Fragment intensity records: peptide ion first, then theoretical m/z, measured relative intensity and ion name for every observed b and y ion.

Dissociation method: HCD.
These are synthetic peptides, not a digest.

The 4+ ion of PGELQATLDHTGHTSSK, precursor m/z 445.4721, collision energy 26
[147.113, 6] <y1+>
[155.081, 11] <b2+>
[211.616, 1] <y4++>
[234.145, 9] <y2+>
[280.145, 3] <y5++>
[284.124, 44] <b3+>
[285.475, 5] <y8+++>
[308.656, 1] <y6++>
[321.177, 10] <y3+>
[323.818, 3] <y9+++>
[359.180, 5] <y7++>
[361.512, 11] <y10+++>
[395.195, 22] <y11+++>
[397.208, 68] <b4+>
[418.874, 6] <y12+++>
[422.225, 19] <y4+>
[427.709, 40] <y8++>
[453.221, 3] <b13+++>
[485.223, 55] <y9++>
[486.904, 1] <b14+++>
[499.255, 3] <y14+++>
[525.267, 46] <b5+>
[541.765, 81] <y10++>
[542.269, 44] <y15+++>
[544.925, 3] <b16+++>
[559.283, 5] <y5+>
[561.276, 3] <y16+++>
[592.289, 100] <y11++>
[596.304, 24] <b6+>
[610.799, 4] <b12++>
[616.305, 15] <y6+>
[627.807, 88] <y12++>
[679.328, 10] <b13++>
[691.837, 7] <y13++>
[697.352, 5] <b7+>
[717.353, 20] <y7+>
[748.379, 4] <y14++>
[854.411, 9] <y8+>
[925.463, 1] <b9+>
[969.438, 7] <y9+>
[1082.522, 2] <y10+>

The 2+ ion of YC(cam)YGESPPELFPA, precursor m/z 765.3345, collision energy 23
[187.108, 100] <y2+>
[324.101, 4] <b2+>
[334.176, 13] <y3+>
[487.165, 1] <b3+>
[544.186, 1] <b4+>
[673.229, 6] <b5+>
[673.356, 1] <y6+>
[760.261, 6] <b6+>
[770.408, 22] <y7+>
[857.440, 5] <y8+>
[1083.409, 6] <b9+>
[1196.493, 17] <b10+>
[1206.568, 1] <y11+>
[1343.561, 56] <b11+>

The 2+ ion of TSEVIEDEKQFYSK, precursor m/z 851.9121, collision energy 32
[147.113, 13] <y1+>
[189.087, 25] <b2+>
[234.145, 39] <y2+>
[318.130, 100] <b3+>
[397.208, 21] <y3+>
[417.198, 65] <b4+>
[465.240, 1] <y7++>
[516.248, 1] <b9++>
[522.753, 2] <y8++>
[530.282, 10] <b5+>
[544.277, 25] <y4+>
[580.278, 1] <b10++>
[587.275, 8] <y9++>
[643.817, 21] <y10++>
[659.325, 2] <b6+>
[672.335, 22] <y5+>
[693.351, 16] <y11++>
[757.872, 13] <y12++>
[774.352, 4] <b7+>
[800.430, 19] <y6+>
[801.388, 12] <y13++>
[903.394, 3] <b8+>
[929.473, 23] <y7+>
[1031.489, 2] <b9+>
[1044.500, 37] <y8+>
[1159.548, 9] <b10+>
[1173.542, 73] <y9+>
[1286.626, 63] <y10+>
[1306.616, 5] <b11+>
[1385.695, 14] <y11+>
[1469.679, 3] <b12+>
[1514.737, 4] <y12+>
[1556.712, 1] <b13+>
[1601.769, 1] <y13+>

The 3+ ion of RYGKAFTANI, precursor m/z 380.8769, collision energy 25
[132.102, 100] <y1+>
[246.145, 3] <y2+>
[288.666, 4] <b5++>
[362.200, 12] <b6++>
[377.193, 3] <b3+>
[412.724, 23] <b7++>
[448.243, 20] <b8++>
[505.264, 87] <b9++>
[723.394, 4] <b6+>

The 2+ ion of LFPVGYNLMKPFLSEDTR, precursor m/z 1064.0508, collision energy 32
[175.119, 9] <y1+>
[261.160, 9] <b2+>
[276.167, 56] <y2+>
[358.213, 6] <b3+>
[391.194, 6] <y3+>
[677.366, 3] <b6+>
[720.352, 5] <y6+>
[807.403, 5] <y13++>
[835.914, 15] <y14++>
[933.975, 88] <y16++>
[964.473, 100] <y8+>
[1007.509, 21] <y17++>
[1092.568, 31] <y9+>
[1223.609, 41] <y10+>
[1336.693, 13] <y11+>
[1450.736, 24] <y12+>
[1613.799, 10] <y13+>
[1670.821, 24] <y14+>
[1769.889, 5] <y15+>
[1851.935, 4] <b16+>
[1866.942, 11] <y16+>

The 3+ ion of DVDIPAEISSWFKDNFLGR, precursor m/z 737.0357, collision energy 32
[175.119, 8] <y1+>
[215.103, 35] <b2+>
[232.140, 5] <y2+>
[330.130, 81] <b3+>
[345.224, 3] <y3+>
[425.233, 1] <y7++>
[443.214, 3] <b4+>
[492.293, 3] <y4+>
[498.767, 1] <y8++>
[591.806, 2] <y9++>
[606.336, 19] <y5+>
[635.322, 5] <y10++>
[678.838, 9] <y11++>
[721.363, 15] <y6+>
[735.380, 11] <y12++>
[799.902, 13] <y13++>
[835.420, 13] <y14++>
[849.458, 15] <y7+>
[883.947, 100] <y15++>
[940.489, 5] <y16++>
[996.526, 21] <y8+>
[998.002, 8] <y17++>
[1182.605, 13] <y9+>
[1269.637, 17] <y10+>
[1356.670, 33] <y11+>
[1469.754, 7] <y12+>
[1598.796, 4] <y13+>
[1669.833, 2] <y14+>
[1766.886, 1] <y15+>